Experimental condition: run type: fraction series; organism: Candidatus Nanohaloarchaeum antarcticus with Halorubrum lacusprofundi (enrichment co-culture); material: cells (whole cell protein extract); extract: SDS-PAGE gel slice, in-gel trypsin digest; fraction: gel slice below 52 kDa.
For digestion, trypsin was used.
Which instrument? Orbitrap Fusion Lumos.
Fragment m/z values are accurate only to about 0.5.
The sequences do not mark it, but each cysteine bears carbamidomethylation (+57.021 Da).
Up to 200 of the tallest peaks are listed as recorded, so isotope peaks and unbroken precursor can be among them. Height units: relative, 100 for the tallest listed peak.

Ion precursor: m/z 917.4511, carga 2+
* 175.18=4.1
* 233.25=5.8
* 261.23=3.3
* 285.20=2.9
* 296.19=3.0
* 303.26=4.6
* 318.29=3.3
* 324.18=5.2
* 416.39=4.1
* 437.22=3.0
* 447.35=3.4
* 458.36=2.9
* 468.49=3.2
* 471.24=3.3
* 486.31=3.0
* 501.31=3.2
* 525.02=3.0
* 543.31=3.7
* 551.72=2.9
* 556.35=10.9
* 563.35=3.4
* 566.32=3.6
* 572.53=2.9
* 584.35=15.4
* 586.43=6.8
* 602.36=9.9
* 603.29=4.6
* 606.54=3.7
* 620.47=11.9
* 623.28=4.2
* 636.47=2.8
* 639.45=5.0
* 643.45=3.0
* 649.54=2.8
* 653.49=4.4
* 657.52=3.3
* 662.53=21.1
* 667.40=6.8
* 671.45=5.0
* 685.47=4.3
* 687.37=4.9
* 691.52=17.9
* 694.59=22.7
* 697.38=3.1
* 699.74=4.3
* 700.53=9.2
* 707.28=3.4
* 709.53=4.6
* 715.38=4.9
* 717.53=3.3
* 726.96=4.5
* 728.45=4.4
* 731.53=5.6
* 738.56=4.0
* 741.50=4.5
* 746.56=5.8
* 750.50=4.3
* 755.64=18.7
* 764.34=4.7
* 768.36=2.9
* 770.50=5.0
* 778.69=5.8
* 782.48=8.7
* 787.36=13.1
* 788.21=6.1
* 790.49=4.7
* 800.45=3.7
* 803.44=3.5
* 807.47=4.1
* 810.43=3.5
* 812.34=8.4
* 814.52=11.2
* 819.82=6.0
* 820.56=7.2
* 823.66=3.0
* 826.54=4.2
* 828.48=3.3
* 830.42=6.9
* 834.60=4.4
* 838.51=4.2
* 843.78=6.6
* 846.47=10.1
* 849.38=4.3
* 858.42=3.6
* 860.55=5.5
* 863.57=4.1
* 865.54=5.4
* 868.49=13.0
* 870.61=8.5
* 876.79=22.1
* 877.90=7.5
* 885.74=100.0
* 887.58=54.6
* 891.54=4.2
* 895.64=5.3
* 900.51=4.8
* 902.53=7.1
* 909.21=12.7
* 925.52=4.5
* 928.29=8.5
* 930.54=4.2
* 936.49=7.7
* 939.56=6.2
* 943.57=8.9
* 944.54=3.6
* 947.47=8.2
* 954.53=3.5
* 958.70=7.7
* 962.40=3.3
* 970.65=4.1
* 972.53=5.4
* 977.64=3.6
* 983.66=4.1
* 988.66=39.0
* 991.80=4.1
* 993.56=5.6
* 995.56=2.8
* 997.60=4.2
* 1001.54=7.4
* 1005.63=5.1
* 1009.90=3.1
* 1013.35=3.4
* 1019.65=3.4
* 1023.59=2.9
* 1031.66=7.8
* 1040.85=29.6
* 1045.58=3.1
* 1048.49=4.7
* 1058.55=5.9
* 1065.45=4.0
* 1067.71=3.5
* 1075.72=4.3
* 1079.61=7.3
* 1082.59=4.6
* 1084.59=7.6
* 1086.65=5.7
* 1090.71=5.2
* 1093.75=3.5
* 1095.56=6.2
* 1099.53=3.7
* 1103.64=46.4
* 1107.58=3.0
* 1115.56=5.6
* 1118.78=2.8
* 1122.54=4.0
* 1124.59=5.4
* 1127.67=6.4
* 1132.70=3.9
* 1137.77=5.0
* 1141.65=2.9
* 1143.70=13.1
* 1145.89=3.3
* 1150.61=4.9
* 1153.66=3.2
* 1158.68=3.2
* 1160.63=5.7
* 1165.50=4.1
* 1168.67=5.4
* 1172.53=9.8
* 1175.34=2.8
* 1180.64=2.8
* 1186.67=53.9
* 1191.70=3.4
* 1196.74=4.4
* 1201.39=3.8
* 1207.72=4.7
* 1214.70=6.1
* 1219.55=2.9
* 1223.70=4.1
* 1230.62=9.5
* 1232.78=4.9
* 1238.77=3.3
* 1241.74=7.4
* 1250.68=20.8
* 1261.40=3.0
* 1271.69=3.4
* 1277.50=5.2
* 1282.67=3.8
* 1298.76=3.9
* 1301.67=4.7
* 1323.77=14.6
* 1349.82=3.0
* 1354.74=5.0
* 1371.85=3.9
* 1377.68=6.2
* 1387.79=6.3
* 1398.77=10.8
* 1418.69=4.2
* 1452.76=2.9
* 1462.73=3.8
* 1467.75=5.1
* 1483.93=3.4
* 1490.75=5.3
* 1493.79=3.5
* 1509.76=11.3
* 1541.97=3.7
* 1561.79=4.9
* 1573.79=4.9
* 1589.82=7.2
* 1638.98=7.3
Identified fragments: y9 (887.58), a11 (1186.67), y11 (1103.64), y10 (988.66), y13 2+ (694.59), y12 (1250.68), y7 (691.52), b5 (584.35), b10 (1143.70), y15 2+ (787.36), y6 (620.47), a5 (556.35), b7 (846.47), y6-H2O (602.36), y9-NH3 (870.61), b8 (947.47), y13 (1387.79), b11 (1214.70), a2 (233.25), y11-NH3 (1086.65), y15 (1573.79), y6-H2O iso1 (603.29), y3 (303.26), b13 (1418.69), y10-H2O (970.65), y4 (416.39), y1 (175.18), b5-H2O (566.32), b4 (447.35), b12 (1271.69), b2 (261.23), b3 (318.29), b7-H2O (828.48)
Peptide candidates:
1. FIGEHM(ox)DTPVAGFIAGR (confidence 99%)
Modifications: oxidation on M6; Calculated monoisotopic mass: 1832.8880 Da; Share of listed intensity explained: 30%; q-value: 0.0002